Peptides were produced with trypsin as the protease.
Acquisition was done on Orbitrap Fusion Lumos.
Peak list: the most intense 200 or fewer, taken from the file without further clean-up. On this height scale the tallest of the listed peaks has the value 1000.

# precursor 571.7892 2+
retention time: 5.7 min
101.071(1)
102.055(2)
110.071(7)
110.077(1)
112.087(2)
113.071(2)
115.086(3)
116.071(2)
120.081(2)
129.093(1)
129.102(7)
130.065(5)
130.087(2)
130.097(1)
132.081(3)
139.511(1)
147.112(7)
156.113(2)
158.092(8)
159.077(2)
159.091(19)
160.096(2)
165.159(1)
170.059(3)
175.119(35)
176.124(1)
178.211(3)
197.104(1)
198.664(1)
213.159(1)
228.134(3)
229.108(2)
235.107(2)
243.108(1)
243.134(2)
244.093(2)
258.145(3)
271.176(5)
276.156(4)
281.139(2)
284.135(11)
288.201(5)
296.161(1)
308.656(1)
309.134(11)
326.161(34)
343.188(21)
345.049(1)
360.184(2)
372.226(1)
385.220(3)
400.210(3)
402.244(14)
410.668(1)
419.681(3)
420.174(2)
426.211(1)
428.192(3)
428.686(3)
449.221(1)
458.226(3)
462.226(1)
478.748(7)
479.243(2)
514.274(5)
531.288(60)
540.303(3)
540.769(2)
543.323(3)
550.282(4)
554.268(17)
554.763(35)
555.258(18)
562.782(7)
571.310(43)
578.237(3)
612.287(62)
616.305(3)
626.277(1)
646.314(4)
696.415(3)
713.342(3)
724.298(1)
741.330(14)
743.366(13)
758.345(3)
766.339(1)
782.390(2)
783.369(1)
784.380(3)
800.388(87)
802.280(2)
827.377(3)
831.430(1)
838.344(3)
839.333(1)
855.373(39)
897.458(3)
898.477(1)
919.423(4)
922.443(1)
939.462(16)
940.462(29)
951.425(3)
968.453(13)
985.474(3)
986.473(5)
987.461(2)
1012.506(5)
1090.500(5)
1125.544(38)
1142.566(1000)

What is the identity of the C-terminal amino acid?
R (arginine).

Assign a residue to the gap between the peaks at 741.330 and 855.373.
Gap: 114.043 | Match: asparagine (N) | Residue mass: 114.043

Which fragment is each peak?
parent at 1142.57, y7 at 800.39, b5 at 612.29, y4 at 531.29, b7 at 855.37, y1 at 175.12, b2-NH3 at 326.16, a8 at 940.46, b2 at 343.19, Imm-W at 159.09, y8-NH3 at 939.46, b6 at 741.33, y3 at 402.24, b8 at 968.45, y6 at 743.37, y1-NH3 at 158.09, parent-H2O++ at 562.78, y8++ at 478.75, y2-NH3 at 271.18, y2 at 288.20, y5 at 646.31, b7-NH3++ at 419.68, y3-NH3 at 385.22, b7-NH3 at 838.34, b8-NH3 at 951.43, b3 at 400.21, b7++ at 428.19, a7 at 827.38, Imm-R-NH3 at 112.09, Imm-E at 102.06, Imm-W iso1 at 160.10, y7-NH3 at 783.37, b6-NH3 at 724.30, int RGPD at 426.21, y1 iso1 at 176.12

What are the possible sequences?
WRGPDENIR (high, 99%)

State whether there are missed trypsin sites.
Cleavage did not occur after R2; the total is 1.